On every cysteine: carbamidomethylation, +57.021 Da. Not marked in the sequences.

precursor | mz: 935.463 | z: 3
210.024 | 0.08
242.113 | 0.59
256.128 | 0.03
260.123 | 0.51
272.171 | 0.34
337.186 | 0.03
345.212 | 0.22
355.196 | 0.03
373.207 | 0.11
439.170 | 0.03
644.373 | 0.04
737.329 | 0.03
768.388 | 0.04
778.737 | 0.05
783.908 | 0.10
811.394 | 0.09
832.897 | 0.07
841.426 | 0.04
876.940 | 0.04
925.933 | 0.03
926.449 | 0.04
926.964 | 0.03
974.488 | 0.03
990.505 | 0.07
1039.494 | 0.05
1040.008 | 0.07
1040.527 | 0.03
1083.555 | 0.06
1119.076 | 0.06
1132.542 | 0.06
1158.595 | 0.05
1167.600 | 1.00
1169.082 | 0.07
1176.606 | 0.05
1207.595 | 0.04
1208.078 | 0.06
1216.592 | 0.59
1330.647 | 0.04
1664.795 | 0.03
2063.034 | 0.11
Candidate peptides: unidentified
Observed mass: 2803.367 Da

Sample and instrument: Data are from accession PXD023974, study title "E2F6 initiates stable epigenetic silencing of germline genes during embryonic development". The sample under study is from Mus musculus. The sample: strain: E14TG2a embryonic stem cells; material: nuclear extract; genotype: 3xHA-E2F6 expressing; treatment: anti-HA immunoprecipitation. Instrument of acquisition: Q Exactive Plus.